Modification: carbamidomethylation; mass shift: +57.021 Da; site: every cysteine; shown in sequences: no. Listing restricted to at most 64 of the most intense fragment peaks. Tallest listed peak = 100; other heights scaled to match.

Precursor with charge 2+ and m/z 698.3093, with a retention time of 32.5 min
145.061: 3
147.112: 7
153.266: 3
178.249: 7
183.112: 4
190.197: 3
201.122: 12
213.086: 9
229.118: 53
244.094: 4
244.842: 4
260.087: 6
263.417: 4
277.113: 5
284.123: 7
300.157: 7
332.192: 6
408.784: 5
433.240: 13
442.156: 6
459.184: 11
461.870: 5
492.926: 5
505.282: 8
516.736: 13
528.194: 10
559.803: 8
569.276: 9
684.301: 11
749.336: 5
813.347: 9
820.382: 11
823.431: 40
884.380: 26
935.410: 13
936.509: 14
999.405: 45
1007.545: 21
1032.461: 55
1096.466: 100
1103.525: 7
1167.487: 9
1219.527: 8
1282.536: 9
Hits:
1. IDAPDAEDM(+15.99)QFK (prob. 0.99)
PTMs: oxidation on M9 | Chemical formula: C59H90N14O23S | Theoretical neutral mass: 1394.6024 Da | Error: +1.2 ppm | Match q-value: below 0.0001 | Neutral mass: 1394.604 Da | Order taken from the database: M9-F11
Peak identities:
1096.466	y_9
1032.461	y_9-CH4SO
229.118	b_2
999.405	y_8
884.380	y_7
935.410	y_8-CH4SO
201.122	a_2
820.382	y_7-CH4SO
684.301	y_5
528.194	internal-PDAED
1167.487	y_10
213.086	internal-PD
1282.536	y_11
813.347	y_6
569.276	y_4
284.123	internal-DAP
300.157	b_3
147.112	y_1
Apparently also in the isolation window: SGDQAIYNITGQK (2+, m/z 697.85): b_2 145.061, b_3 260.087, y_3 332.192, y_4 433.240, b_5 459.184, y_7 823.431, y_8 936.509, y_9 1007.545

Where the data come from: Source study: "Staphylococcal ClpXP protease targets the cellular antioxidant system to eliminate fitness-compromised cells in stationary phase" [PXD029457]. The sample was prepared from Staphylococcus aureus. The enzyme used for digestion was trypsin. Which instrument? Orbitrap Fusion Lumos.